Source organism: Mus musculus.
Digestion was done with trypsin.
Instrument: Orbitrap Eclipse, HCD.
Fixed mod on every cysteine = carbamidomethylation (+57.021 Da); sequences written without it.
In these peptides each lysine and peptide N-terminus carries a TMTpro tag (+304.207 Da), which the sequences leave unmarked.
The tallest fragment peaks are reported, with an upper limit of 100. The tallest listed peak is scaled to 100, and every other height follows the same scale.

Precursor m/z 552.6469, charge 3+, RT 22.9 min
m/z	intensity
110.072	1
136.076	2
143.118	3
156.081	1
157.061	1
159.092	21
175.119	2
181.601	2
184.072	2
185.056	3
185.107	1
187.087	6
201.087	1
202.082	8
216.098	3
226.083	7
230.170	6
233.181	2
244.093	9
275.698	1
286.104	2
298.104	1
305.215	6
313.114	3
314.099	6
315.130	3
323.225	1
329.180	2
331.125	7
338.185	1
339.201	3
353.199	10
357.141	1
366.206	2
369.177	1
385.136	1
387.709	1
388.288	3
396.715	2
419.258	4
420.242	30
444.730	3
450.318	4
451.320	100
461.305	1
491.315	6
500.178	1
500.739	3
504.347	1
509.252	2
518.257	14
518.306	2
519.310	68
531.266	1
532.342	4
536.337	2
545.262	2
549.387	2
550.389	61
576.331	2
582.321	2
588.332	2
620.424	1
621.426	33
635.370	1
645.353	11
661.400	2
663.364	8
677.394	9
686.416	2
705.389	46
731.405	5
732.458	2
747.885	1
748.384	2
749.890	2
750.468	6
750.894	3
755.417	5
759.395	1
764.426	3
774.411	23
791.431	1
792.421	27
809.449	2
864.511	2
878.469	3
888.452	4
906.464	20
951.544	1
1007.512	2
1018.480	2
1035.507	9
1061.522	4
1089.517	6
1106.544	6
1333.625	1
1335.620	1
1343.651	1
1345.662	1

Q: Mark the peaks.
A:
451.320,y1
550.389,y2
275.698,y2^2
621.426,y3
750.468,y4
864.511,y5
951.544,y6
420.242,b1
519.310,b2
705.389,b3
792.421,b4
906.464,b5
1035.507,b6
1106.544,b7
732.458,y4-H2O
774.411,b4-H2O
888.452,b5-H2O
1018.480,b6-NH3
1089.517,b7-NH3
491.315,a2
677.394,a3
764.426,a4
878.469,a5
1007.512,a6
184.072,internal SN-H2O
201.087,internal EA
202.082,internal SN
216.098,internal NE-CO
226.083,internal NE-H2O
244.093,internal NE
313.114,internal SNE-H2O
315.130,internal NEA
331.125,internal SNE
159.092,W immonium
305.215,intact tag

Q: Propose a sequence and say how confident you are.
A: DVWSNEAVK
ID confidence: 0.99

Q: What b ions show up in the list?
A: b1, b2, b3, b4, b5, b6 and b7.

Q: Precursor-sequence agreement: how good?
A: Computed m/z 552.6465, giving +0.8 ppm error.

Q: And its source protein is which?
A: UBX domain-containing protein 7 (Ubxn7, Q6P5G6), residues 164 to 172.

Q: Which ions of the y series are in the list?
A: y1, y2, y3, y4, y5 and y6.